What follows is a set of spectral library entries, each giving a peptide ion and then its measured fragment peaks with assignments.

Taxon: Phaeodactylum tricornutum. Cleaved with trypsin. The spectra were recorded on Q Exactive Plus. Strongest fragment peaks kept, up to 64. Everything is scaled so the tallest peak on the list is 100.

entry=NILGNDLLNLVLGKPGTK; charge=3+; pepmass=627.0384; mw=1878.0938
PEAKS
200.139 (100) [a2]
402.235 (53) [y4]
228.134 (29) [b2]
700.434 (22) [y7]
136.075 (21)
587.350 (20) [y6]
799.499 (18) [y8]
183.112 (17)
155.117 (17)
659.345 (16)
1026.628 (16) [y10]
235.107 (15)
400.180 (14) [internal LGND]
175.119 (13)
141.102 (11)
1139.712 (10) [y11]
902.496 (10)
758.418 (9)
287.097 (9) [internal GND]
912.593 (8) [y9]
341.217 (8) [b3]
531.284 (7)
159.091 (7)
723.365 (6) [b7-NH3]
201.122 (6)
186.123 (6) [internal GK]
513.267 (6)
263.102 (6)
147.112 (6) [y1]
533.285 (6)
468.244 (6)
299.206 (5) [internal LGK]
860.494 (5)
440.285 (5) [internal LNLV]
530.329 (5) [y5]
355.159 (5)
327.202 (5) [internal NLV]
485.270 (5)
739.429 (5) [b14(2+)]
646.365 (5)
285.155 (5) [internal LGN]
741.448 (5)
144.076 (4)
185.164 (4)
969.564 (4)
143.117 (4)
257.160 (4)
282.181 (4)
1015.582 (4)
496.238 (4)
769.945 (4) [y15(2+)]
187.144 (4)
173.128 (4)
990.545 (2)
384.224 (2) [y4-H2O]
642.320 (2)
610.286 (2) [b6-NH3]
343.159 (2) [internal NDL]
1140.701 (2)
884.490 (2)
826.496 (2) [y16(2+)]
187.107 (2)
1009.600 (2) [y10-NH3]
331.208 (2)
Estimated probability: 98%